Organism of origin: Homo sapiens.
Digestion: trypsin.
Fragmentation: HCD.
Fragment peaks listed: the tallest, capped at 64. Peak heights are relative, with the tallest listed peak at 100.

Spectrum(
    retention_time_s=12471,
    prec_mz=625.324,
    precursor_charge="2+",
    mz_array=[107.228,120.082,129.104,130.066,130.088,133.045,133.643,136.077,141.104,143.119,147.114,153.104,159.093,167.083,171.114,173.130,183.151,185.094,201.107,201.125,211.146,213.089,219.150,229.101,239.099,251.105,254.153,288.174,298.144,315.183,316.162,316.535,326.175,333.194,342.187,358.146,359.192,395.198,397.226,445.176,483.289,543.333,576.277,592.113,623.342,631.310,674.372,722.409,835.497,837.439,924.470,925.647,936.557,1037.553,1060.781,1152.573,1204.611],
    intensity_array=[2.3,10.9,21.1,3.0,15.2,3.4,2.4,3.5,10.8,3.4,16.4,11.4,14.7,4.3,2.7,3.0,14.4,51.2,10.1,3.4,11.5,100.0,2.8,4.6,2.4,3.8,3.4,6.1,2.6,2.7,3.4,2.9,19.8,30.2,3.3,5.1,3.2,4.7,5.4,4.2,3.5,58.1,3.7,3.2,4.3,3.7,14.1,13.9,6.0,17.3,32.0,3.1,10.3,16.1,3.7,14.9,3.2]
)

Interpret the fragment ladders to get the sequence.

For precursor m/z 625.324 and charge 2+: neutral mass 1248.633 Da.

The y series goes from the C-terminus, and its starting value is water plus a proton (19.018):
y1 147.114: +128.096 = K
y2 333.194: +186.080 = W
y4 543.333: +210.139 = a gap, perhaps L/I + P
y5 674.372: +131.039 = M
y6 837.439: +163.067 = Y
y7 924.470: +87.031 = S
y8 1037.553: +113.083 = L/I
y9 1152.573: +115.020 = D
From the last y ion to the intact peptide (MH+): 97.07 = P

b series from the N-terminal end, starting value H+ (1.007):
b2 213.089: +212.082 = a gap, perhaps D + P
b3 326.175: +113.086 = L/I
b5 576.277: +250.102 = a gap, perhaps S + Y

Putting the steps together: PDLSYM<gap 210.139>WK. This is not a full sequence. Mass does not tell L from I, so L stands for either.

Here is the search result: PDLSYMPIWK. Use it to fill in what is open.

PI accounts for the 210.139 gap (calc. 210.137).
Calculated mass 1248.621 Da; observed 1248.633 Da.

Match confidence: secure
Peak annotations: 147.114 (y1); 333.194 (y2); 543.333 (y4); 674.372 (y5); 837.439 (y6); 924.470 (y7); 1037.553 (y8); 1152.573 (y9); 213.089 (b2); 326.175 (b3); 576.277 (b5); 129.104 (y1-H2O); 130.088 (y1-NH3); 315.183 (y2-H2O); 316.162 (y2-NH3); 395.198 (b4-H2O); 185.094 (a2); 173.130 (internal-LS-CO); 183.151 (internal-PI-CO); 201.107 (internal-MP-CO); 201.125 (internal-LS); 211.146 (internal-PI); 229.101 (internal-MP); 251.105 (internal-SY); 342.187 (internal-MPI); 397.226 (internal-PIW); 136.077 (imm(Y)); 159.093 (imm(W))